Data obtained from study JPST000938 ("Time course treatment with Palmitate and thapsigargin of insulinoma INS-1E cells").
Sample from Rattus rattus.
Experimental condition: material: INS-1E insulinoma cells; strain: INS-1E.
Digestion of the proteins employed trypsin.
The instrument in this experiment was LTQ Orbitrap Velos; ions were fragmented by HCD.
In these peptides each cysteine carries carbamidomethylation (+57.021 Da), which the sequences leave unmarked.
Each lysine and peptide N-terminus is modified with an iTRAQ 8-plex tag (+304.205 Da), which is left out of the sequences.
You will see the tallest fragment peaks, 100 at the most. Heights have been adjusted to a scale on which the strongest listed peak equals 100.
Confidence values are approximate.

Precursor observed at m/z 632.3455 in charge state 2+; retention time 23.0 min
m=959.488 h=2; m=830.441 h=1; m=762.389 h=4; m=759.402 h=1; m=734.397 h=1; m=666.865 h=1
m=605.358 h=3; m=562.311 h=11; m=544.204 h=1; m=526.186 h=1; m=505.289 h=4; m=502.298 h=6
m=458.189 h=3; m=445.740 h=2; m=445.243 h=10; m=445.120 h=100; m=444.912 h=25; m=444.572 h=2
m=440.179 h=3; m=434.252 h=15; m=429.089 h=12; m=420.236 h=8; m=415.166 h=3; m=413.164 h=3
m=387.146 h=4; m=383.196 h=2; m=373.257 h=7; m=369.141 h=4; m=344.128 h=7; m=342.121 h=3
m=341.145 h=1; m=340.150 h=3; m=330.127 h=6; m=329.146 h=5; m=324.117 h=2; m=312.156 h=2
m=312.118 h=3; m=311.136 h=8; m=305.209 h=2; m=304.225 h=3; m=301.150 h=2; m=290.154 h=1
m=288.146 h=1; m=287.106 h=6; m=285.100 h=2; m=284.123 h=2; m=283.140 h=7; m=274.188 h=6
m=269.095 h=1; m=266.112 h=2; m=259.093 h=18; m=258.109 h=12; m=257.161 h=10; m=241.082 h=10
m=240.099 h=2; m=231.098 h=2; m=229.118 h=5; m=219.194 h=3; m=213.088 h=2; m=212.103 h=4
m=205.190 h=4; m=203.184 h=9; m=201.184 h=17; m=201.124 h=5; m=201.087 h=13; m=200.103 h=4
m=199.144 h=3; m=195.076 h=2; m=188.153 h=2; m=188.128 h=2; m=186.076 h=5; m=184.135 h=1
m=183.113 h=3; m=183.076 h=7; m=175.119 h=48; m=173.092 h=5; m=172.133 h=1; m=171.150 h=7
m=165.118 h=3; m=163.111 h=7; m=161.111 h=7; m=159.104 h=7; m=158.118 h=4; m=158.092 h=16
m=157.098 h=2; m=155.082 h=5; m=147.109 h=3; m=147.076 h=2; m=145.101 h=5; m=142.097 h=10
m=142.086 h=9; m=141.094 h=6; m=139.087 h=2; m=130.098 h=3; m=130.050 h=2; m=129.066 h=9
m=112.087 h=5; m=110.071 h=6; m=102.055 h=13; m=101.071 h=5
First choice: EAGAEEVVR
Probability: 99%
Modified residues: only the fixed ones | Mass error: -0.7 ppm | Backbone bonds with an ion: 7 of 8 | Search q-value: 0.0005 | Source protein: Jade family PHD finger 2 (Jade2, A0ABK0LGP6) | Position in protein: 872-880 | Order not fixed by the main ion series: A4-E5
Marked peaks:
ion	m/z
y1	175.119
y2	274.188
y3	373.257
y4	502.298
y7	759.402
y8	830.441
b1	434.252
b2	505.289
b3	562.311
b5	762.389
y1-NH3	158.092
y2-NH3	257.161
a5	734.397
immonium E	102.055
immonium R-NH3	112.087
intact tag	305.209